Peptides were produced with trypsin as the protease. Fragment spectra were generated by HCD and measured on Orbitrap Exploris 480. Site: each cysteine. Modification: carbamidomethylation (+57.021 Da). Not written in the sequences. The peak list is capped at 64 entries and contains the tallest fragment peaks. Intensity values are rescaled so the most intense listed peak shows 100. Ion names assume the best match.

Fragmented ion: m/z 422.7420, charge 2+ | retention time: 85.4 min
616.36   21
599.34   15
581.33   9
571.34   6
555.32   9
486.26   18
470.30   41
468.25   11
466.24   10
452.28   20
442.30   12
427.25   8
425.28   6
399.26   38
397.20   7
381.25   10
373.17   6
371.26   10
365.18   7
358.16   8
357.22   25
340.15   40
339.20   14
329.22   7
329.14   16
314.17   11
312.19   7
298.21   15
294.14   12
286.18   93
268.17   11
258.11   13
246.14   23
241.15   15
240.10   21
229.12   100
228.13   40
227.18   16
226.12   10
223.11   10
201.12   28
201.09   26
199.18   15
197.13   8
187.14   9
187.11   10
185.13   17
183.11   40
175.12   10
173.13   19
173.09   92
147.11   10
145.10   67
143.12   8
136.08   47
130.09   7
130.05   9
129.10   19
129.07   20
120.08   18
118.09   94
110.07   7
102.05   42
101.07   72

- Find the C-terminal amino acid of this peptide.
  V (valine).

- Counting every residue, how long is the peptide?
  8 residues in total.

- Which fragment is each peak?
  y2-NH3+ 229.12, y1+ 118.09, b3+ 286.18, b2+ 173.09, immonium Q 101.07, a2+ 145.10, immonium E 102.05, b5+ 470.30, y2-H2O+ 228.13, b4+ 399.26, int. AE 201.09, y2+ 246.14, int. EQ-H2O 240.10, b5-H2O+ 452.28, int. AL 185.13, int. LL 227.18, int. AEQ 329.14, b6+ 599.34, int. ALL 298.21, int. LL-CO 199.18, int. EQ 258.11, a5+ 442.30, int. LAE 314.17, b3-H2O+ 268.17, b4-H2O+ 381.25, a4+ 371.26, b6-H2O+ 581.33, int. LLAE 427.25, y3-NH3+ 358.16, a6+ 571.34

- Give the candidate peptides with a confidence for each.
  TALLAEQV (99%)

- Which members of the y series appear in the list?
  y1 and y2.